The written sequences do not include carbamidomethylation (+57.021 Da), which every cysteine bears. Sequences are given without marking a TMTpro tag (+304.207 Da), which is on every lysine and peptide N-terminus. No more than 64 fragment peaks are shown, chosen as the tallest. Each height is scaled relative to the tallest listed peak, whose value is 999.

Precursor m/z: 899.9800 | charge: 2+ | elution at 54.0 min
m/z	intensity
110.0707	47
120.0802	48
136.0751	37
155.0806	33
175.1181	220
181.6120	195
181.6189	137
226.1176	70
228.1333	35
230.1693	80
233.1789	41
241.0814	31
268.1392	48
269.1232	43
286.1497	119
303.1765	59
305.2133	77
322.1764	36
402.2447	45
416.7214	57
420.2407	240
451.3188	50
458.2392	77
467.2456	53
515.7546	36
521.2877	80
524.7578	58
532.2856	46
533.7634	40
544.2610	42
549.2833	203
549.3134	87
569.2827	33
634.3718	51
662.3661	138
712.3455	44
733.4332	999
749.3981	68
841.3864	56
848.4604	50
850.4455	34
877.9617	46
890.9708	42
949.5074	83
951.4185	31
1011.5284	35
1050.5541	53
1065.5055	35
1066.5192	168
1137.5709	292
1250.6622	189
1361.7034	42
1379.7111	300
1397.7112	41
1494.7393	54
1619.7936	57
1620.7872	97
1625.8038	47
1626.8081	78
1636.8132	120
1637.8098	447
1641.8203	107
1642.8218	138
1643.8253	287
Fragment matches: 120.0802 = Imm-F | 175.1181 = y1 | 228.1333 = int VQ | 286.1497 = y2-NH3 | 303.1765 = y2 | 305.2133 = whole tag | 402.2447 = y3 | 420.2407 = b1 | 521.2877 = a2 | 532.2856 = y4-NH3 | 549.2833 = b2 | 549.3134 = y4 | 634.3718 = a3 | 662.3661 = b3 | 733.4332 = y6 | 749.3981 = b4 | 848.4604 = y7 | 850.4455 = b5 | 890.9708 = prec-H2O 2+ | 949.5074 = y8 | 1050.5541 = y9 | 1066.5192 = b7 | 1361.7034 = y12-H2O | 1379.7111 = y12 | 1397.7112 = b10
Best match: DEISTTDAIFVQR
Reliability: 99%
Chemical formula: C72[13C]7H128N18[15N]2O27 | Mass error: +1.2 ppm | Bond coverage: 11 of 12 | Protein: Plasminogen activator inhibitor 1 (SERPINE1, P05121) | Location: 112-124

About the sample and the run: Species: Homo sapiens. The study asks how inhibition of Aurora kinase B with barasertib changes protein phosphorylation in wild-type and Cdh1 mutant RPE1 cells. Conditions were multiplexed with TMT16 labelling, and phosphopeptides were enriched and analysed; both runs hold the pooled labelled mix. The sample: strain: RPE1; material: cells; tmt mix: wild type and Cdh1 mutant, barasertib and untreated. Peptides were produced with trypsin as the protease. Tandem mass spectra were obtained on Orbitrap Eclipse by means of HCD fragmentation.